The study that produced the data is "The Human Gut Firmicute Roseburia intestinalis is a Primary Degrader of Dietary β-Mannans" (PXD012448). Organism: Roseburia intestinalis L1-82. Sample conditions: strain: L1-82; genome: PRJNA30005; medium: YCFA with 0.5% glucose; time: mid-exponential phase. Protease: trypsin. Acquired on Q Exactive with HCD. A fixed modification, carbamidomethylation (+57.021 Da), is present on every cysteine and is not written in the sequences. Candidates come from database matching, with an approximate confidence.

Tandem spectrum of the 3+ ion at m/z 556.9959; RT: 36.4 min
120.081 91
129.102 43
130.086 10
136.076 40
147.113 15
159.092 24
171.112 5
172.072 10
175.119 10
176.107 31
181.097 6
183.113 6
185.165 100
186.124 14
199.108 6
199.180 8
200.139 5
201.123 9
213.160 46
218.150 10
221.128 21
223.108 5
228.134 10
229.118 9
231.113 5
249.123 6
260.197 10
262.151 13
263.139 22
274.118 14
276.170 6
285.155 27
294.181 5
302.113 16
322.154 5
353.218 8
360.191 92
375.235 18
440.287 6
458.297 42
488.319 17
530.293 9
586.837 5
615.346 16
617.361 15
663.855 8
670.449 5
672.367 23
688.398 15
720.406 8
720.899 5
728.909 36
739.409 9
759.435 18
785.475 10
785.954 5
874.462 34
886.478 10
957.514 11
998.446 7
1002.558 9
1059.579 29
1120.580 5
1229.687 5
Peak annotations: 175.12: y_1 +R, 262.15: y_2 +S, 375.24: y_3 +I, 488.32: y_4 +I, 617.36: y_5 +Q[+0.9840], 688.40: y_6 +A, 759.44: y_7 +A, 874.46: y_8 +D, 1002.56: y_9 +K, 1059.58: y_10 +G, 530.29: y_10^2, 586.84: y_11^2 +L, 1229.69: y_12 +G, 615.35: y_12^2, 672.37: y_13^2 +N, 728.91: y_14^2 +L, 213.16: b_2 +VI, 440.29: b_4 +LN, 663.86: y_13-NH3^2, 739.41: b_15-NH3^2, 185.17: a_2, 228.13: int GLG, 285.16: int LNG
Top hit: VILNGLGKDAAQ[+0.9840]IISR 99%
Modifications: deamidation on Q12; Protein's organism: Roseburia intestinalis; Measured neutral mass: 1667.966 Da